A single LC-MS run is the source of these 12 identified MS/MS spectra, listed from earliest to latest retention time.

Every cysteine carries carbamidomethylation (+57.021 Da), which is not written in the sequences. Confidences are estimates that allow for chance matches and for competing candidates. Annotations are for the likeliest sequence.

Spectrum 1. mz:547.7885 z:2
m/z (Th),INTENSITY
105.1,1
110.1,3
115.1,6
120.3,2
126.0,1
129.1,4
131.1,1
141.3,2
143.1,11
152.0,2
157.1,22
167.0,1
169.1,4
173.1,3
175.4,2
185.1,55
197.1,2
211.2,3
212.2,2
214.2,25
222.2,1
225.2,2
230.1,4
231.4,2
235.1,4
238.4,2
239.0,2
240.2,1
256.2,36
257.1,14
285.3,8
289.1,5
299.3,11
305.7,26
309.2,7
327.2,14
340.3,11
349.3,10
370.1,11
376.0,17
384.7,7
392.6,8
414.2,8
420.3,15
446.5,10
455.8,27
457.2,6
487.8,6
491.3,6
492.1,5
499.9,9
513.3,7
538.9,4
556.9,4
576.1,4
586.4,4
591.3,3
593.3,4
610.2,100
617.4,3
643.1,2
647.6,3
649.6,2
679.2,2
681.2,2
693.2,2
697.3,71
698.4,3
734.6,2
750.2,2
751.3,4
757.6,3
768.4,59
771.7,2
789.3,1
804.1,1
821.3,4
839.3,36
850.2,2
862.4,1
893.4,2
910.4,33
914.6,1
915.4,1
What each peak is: Imm-H = 110.1; a2 or y1-H2O = 157.1; b2 = 185.1; y2-H2O = 214.2; b3 = 256.2; y3 = 289.1; a4 = 299.3; y6^2 = 305.7; b4-H2O = 309.2; b4 = 327.2; y7-H2O^2 = 340.3; y7^2 = 349.3; a5 = 370.1; y4 = 376.0; y8^2 = 384.7; y9^2 = 420.3; y10^2 = 455.8; y11^2 = 491.3; y5 = 513.3; y6-NH3 = 593.3; y6 = 610.2; y7 = 697.3; y7 iso1 = 698.4; y8-NH3 = 751.3; y8 = 768.4; y9-H2O = 821.3; y9 = 839.3; y10 = 910.4
ID: LAAAASPHSGGR
Assignment confidence: 0.99

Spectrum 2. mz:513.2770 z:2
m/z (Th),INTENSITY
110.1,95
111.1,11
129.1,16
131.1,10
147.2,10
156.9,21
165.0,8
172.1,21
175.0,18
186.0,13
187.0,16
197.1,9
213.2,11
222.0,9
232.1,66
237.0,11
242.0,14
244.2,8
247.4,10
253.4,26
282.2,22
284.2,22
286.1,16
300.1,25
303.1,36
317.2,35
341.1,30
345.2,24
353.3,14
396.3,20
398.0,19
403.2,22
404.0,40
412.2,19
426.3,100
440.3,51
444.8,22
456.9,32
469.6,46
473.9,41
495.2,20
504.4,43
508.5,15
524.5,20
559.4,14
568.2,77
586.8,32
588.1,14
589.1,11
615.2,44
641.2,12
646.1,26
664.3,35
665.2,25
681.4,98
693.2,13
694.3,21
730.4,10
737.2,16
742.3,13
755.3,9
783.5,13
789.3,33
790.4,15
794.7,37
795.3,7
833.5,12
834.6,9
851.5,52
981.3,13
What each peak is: Imm-H = 110.1; a2 = 147.2; b3 = 232.1; b4 = 345.2; y6^2 = 398.0; y7^2 or b8^2 = 426.3; y3 = 440.3; precursor-H2O^2 = 504.4; y4 = 568.2; y5 = 681.4; y6 = 794.7; b8-H2O = 833.5; y7 = 851.5
ID: SSGLIQHQR
Assignment confidence: 0.99

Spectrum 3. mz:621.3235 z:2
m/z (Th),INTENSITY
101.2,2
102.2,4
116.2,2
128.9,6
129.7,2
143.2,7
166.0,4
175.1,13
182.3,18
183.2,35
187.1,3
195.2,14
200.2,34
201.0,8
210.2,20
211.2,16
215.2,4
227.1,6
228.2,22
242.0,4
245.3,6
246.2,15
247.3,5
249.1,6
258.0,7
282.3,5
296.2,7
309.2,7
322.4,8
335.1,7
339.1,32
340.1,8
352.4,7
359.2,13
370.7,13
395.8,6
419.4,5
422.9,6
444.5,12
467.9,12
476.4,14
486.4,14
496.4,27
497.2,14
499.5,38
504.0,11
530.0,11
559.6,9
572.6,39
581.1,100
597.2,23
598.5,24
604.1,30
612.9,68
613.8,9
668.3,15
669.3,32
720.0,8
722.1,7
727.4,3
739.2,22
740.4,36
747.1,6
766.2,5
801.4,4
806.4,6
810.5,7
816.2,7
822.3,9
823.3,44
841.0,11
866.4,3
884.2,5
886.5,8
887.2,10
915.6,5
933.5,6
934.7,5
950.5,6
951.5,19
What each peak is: y1 = 175.1; a2 = 200.2; b2-H2O = 210.2; b2 = 228.2; y2 = 246.2; b3-NH3 = 339.1; y3 = 359.2; y4 = 496.4; y5 = 597.2; y6 = 668.3; y7 = 739.2; b8-NH3 = 866.4; y8 = 886.5
ID: QVQM(ox)AATHIAR
Assignment confidence: 0.99

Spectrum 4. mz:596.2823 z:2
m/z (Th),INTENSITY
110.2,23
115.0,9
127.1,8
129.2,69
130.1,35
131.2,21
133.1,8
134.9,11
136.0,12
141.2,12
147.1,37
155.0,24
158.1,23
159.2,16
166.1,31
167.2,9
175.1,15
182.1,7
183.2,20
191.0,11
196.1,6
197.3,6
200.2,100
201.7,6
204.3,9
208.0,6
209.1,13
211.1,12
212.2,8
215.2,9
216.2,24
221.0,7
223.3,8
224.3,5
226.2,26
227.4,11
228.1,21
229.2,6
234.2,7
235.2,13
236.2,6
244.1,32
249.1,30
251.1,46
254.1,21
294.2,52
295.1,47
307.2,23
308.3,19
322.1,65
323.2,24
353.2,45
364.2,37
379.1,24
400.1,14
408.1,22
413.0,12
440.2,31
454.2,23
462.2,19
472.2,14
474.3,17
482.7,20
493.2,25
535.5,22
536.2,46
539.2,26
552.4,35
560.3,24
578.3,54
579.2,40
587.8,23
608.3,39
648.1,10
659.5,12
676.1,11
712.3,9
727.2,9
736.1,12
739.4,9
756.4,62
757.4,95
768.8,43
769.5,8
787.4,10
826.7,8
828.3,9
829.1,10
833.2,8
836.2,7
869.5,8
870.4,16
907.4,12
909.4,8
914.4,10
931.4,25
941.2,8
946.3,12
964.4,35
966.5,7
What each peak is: y1-H2O = 129.2; y1 = 147.1; a2 = 200.2; b2-NH3 = 211.1; b2 = 228.1; y2 = 307.2; y3 = 493.2; y4 = 608.3; y7 = 907.4; y8 = 964.4
ID: NLGGNKDWCK
Assignment confidence: 0.99

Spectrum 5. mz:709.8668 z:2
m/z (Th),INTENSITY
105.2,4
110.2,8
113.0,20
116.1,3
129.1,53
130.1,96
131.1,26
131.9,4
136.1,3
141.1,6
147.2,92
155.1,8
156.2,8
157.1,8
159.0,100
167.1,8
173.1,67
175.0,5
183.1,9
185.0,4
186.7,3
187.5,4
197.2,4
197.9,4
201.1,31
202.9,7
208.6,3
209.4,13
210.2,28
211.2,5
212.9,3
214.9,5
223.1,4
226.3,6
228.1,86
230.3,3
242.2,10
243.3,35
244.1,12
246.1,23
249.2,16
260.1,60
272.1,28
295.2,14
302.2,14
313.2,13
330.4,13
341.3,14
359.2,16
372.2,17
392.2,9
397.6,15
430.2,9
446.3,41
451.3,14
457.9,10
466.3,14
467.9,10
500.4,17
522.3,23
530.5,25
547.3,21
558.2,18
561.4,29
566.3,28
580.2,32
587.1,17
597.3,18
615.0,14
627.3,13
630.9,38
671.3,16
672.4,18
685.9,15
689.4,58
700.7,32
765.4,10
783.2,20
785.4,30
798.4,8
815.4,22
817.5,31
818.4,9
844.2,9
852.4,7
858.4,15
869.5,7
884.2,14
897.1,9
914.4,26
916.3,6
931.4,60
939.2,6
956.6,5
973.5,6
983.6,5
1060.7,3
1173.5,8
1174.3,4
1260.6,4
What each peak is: y1-H2O = 129.1; y1-NH3 = 130.1; b2-H2O = 141.1; y1 = 147.2; b3-H2O = 228.1; y2-H2O = 242.2; b3 = 246.1; y2 = 260.1; b4-H2O = 341.3; b4 = 359.2; y3 = 446.3; y7^2 = 466.3; y4 = 561.4; y10^2 = 630.9; y5-H2O = 671.3; y5-NH3 = 672.4; y5 = 689.4; precursor-H2O^2 = 700.7; y6 = 817.5; y6 iso1 = 818.4; b8 = 858.4; y7 = 931.4; b9-NH3 = 956.6; b9 = 973.5; y8 = 1060.7; y9 = 1173.5; y10 = 1260.6
ID: ASSIENKQDWIK
Assignment confidence: 0.99

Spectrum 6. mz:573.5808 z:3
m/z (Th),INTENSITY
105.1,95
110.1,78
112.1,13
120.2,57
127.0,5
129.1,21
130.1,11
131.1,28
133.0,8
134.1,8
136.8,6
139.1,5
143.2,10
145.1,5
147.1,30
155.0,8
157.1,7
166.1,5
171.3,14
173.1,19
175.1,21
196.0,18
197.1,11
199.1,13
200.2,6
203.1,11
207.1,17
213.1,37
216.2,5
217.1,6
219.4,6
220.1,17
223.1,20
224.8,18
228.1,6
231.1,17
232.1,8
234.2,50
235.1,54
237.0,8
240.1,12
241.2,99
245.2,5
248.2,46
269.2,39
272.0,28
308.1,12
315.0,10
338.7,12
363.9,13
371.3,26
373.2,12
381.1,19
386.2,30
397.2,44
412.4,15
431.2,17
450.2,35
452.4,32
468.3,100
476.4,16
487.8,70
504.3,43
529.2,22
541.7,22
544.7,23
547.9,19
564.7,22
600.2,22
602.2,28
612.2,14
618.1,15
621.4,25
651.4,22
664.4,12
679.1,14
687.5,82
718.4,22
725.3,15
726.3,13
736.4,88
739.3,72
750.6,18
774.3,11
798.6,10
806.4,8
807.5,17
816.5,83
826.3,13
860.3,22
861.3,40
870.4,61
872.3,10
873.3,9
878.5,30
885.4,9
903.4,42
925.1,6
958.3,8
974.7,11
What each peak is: Imm-H = 110.1; Imm-F = 120.2; y1-H2O = 129.1; y1 = 147.1; y2-H2O = 216.2; y2-NH3 = 217.1; a2 = 220.1; y2 = 234.2; b2 = 248.2; y3 = 371.3; y4 = 468.3; y9^2 = 504.3; y10^2 = 547.9; y11^2 = 621.4; y6-H2O = 664.4; y12^2 = 679.1; y13^2 = 736.4; y7 = 739.3; y14^2 = 816.5; y8 = 870.4
ID: SCDDFSHMGTLPHSK
Assignment confidence: 0.99

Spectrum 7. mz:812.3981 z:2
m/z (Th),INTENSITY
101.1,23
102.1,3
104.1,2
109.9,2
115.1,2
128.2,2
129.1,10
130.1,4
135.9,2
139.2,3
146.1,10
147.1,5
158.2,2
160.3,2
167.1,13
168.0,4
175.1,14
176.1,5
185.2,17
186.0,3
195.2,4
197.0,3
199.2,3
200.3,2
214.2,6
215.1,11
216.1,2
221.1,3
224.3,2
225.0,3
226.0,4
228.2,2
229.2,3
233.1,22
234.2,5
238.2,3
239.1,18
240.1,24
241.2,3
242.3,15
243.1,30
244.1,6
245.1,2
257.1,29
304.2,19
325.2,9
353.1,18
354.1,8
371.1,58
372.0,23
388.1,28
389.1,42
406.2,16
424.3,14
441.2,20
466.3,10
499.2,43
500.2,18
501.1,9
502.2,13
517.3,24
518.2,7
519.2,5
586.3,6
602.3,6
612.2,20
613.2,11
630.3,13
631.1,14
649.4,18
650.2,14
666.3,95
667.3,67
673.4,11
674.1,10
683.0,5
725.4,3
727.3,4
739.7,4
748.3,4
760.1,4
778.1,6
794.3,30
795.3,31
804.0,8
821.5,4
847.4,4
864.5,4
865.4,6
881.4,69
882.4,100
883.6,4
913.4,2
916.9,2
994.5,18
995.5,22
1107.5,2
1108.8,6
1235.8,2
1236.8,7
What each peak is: Imm-M = 104.1; Imm-H = 109.9; y1 = 175.1; a2 = 233.1; b2-H2O = 243.1; y2 = 304.2; b3-H2O = 371.1; b3 = 389.1; y3-NH3 = 424.3; y3 = 441.2; b4-H2O = 499.2; b4 = 517.3; b4 iso1 = 518.2; a5 = 602.3; b5-H2O = 612.2; b5 = 630.3; y5 = 666.3; y11-H2O^2 = 673.4; b6-H2O = 725.4; y6 = 794.3; y7-NH3 = 864.5; y7 = 881.4; y8 = 994.5; y9 = 1107.5
ID: EMQQLLSQPQHER
Assignment confidence: 0.99

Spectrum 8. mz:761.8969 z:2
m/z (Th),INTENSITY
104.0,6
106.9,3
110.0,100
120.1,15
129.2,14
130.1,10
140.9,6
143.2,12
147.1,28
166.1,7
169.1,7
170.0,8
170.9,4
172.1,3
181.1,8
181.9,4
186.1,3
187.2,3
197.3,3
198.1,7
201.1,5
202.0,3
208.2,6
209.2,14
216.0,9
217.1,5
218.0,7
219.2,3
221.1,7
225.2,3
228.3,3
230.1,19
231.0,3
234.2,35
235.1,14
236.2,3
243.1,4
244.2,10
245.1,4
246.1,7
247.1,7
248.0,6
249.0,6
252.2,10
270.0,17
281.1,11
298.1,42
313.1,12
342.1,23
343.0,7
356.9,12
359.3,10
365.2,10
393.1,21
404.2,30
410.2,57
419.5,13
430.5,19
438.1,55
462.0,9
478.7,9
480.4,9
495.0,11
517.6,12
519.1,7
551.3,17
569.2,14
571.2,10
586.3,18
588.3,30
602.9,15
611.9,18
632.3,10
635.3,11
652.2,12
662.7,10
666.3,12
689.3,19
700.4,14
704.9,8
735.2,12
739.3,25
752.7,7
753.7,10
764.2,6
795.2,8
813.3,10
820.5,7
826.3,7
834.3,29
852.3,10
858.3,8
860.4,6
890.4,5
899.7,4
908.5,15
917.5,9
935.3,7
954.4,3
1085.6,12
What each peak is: Imm-H = 110.0; y1 = 147.1; b2 = 230.1; y2 = 234.2; y4 = 404.2; a4 = 410.2; b4 = 438.1; y6 = 588.3; y12^2 = 611.9; b7 = 735.2; b8 = 834.3; y9 = 917.5; b9 = 935.3; y11 = 1085.6
ID: DNAHPAEVTALGISK
Assignment confidence: 0.99

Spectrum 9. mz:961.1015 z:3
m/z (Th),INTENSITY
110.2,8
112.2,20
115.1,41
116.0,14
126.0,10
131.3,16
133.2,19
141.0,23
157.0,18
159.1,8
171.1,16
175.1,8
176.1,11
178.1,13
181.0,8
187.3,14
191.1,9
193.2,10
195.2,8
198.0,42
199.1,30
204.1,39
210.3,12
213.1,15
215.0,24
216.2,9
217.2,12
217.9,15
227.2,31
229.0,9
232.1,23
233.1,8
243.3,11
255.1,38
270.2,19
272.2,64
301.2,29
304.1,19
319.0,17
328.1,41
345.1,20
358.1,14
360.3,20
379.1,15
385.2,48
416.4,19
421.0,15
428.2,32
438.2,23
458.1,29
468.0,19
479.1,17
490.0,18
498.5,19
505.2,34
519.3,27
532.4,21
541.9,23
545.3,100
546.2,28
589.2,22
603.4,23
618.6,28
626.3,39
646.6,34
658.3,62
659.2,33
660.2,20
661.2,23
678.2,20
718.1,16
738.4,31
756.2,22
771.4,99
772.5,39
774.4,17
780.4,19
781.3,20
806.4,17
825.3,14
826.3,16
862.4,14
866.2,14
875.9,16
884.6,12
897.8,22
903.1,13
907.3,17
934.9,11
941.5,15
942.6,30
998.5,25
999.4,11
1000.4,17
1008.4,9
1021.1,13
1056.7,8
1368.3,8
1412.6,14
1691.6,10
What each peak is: Imm-H = 110.2; y1-H2O = 157.0; y1 = 175.1; a2 = 204.1; b2 = 232.1; y2-NH3 = 255.1; y2 = 272.2; y3 = 385.2; y4 = 545.3; y4 iso1 = 546.2; y5 = 658.3; y5 iso1 = 659.2; y6 = 771.4; y6 iso1 = 772.5; y16^2 = 866.2; y7 = 884.6; y17^2 = 934.9; y8 = 941.5; b17^2 = 942.6; y9 = 998.5; y13 = 1412.6
ID: ACGNM(ox)FGLM(ox)HGTCPETSGGLLICLPR
Assignment confidence: 0.98

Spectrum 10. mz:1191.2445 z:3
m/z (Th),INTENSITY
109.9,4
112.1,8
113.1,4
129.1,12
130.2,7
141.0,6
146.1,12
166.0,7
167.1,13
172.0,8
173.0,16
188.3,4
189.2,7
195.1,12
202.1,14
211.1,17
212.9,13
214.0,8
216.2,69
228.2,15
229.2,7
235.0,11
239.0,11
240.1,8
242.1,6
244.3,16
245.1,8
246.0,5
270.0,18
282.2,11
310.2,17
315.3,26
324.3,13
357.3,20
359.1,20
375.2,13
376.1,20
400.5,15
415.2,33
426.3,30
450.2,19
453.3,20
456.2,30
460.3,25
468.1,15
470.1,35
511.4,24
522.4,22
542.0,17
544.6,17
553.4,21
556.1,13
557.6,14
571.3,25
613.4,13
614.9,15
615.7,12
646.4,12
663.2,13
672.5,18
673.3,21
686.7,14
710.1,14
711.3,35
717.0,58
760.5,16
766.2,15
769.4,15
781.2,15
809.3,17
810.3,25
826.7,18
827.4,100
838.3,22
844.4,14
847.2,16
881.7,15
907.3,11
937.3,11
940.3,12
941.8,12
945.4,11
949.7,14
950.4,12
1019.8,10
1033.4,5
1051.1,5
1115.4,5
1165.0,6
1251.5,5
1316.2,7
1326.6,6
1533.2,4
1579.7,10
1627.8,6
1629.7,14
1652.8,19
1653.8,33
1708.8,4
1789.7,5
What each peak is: Imm-H = 109.9; a2 = 188.3; b2 = 216.2; b3 = 315.3; y3 = 359.1; a4 = 415.2; b4-NH3 = 426.3; y4 = 456.2; b5-H2O = 553.4; b5 = 571.3; b6 = 672.5; y6 = 717.0; b16^2 = 847.2; y16^2 = 940.3; y8 = 945.4; y18^2 = 1019.8; y21^2 = 1165.0; y14-H2O = 1627.8; y29^2 = 1629.7; b17 = 1789.7
ID: TNVQQTTDLEIPPPGTPHSELLEEVECTPSPR
Assignment confidence: 0.90

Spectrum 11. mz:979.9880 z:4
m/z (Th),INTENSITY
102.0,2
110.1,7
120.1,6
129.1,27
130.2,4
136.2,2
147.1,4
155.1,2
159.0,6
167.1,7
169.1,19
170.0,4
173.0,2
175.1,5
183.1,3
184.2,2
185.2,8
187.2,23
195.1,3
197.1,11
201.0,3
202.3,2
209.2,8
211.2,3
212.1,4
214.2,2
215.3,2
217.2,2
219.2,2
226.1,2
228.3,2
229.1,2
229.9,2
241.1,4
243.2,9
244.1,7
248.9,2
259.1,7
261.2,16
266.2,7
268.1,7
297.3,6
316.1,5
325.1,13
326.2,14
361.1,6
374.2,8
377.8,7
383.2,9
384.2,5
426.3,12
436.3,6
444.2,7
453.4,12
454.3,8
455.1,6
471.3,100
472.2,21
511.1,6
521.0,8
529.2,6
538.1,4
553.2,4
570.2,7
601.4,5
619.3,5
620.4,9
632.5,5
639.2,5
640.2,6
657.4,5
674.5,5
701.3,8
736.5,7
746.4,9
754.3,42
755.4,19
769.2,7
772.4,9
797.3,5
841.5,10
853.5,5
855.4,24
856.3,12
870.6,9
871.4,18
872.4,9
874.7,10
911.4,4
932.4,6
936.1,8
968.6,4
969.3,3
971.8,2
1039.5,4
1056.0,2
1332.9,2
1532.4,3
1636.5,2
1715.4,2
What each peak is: Imm-F = 120.1; y1-H2O = 129.1; y1 = 147.1; b2-NH3 = 169.1; y2-H2O = 243.2; y2 = 261.2; y3 = 374.2; b9^2 = 436.3; y4 = 471.3; y4 iso1 = 472.2; b5 = 529.2; y6 = 657.4; b7 = 701.3; y7 = 754.3; y7 iso1 = 755.4; b8 = 772.4; y8 = 855.4; y8 iso1 = 856.3; b9 = 871.4; b9 iso1 = 872.4; b16^2 = 874.7; y10 = 1039.5
ID: KGDLDTAAVKVEFDEEFSGAPVEGAGEEALTPSVPINK
Assignment confidence: 0.99

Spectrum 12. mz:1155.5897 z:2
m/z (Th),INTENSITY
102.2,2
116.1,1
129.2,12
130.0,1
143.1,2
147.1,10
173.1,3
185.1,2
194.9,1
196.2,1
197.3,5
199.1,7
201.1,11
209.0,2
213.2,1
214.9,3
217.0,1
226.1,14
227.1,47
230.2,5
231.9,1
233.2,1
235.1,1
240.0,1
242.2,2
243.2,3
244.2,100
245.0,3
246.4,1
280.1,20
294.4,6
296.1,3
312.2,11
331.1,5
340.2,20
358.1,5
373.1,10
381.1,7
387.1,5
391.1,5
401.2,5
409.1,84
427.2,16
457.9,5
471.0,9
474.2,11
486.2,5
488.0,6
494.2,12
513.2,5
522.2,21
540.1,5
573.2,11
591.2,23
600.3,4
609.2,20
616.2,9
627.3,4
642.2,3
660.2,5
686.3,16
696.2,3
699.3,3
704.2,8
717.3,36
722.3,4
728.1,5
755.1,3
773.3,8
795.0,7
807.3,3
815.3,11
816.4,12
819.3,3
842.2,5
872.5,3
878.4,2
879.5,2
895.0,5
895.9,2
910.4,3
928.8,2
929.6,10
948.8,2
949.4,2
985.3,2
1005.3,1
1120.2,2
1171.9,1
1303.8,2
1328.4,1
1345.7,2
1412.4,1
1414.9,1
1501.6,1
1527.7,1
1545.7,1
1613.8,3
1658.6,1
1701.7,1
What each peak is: y1-H2O = 129.2; y1 = 147.1; y2-H2O = 226.1; y2-NH3 = 227.1; y2 = 244.2; b3 = 280.1; a4 = 381.1; b4-H2O = 391.1; b4 = 409.1; a5 = 494.2; b5 = 522.2; b6-H2O = 591.2; b6 = 609.2; y5 = 616.2; y6-H2O = 699.3; b7-H2O = 704.2; y6 = 717.3; b7 = 722.3; y14^2 = 795.0; y7 = 816.4; b9-H2O = 878.4; b9-NH3 = 879.5; y16^2 = 895.0; y8 = 929.6
ID: (pyro)-QAPELSLSSQDLELVTKEDPK
Assignment confidence: 0.98

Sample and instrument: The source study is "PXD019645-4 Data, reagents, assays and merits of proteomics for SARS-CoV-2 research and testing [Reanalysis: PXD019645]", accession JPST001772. The digest was prepared with trypsin. The mass spectrometer was Orbitrap Fusion Lumos. The fragment scans are low resolution (about ±0.5 m/z).